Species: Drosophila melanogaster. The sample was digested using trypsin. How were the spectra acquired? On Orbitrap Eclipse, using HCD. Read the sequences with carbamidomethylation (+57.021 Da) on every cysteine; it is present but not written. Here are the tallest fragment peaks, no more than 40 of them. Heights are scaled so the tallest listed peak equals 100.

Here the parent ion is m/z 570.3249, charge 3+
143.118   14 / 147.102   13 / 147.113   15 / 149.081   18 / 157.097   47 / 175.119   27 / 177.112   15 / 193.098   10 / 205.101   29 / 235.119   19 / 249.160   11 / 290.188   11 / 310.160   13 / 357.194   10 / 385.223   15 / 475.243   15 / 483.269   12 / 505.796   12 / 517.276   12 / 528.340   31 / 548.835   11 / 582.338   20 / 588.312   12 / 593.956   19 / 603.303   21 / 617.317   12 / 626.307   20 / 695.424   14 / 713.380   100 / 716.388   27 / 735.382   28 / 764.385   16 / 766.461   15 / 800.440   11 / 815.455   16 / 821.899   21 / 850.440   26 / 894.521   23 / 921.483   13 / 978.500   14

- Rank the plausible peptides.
  - TRPQVLAQVIQHYR, almost certain, 99%

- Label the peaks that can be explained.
  175.119 is y1, 475.243 is y3, 603.303 is y4, 716.388 is y5, 815.455 is y6, 483.269 is b4, 582.338 is b5, 695.424 is b6, 766.461 is b7, 894.521 is b8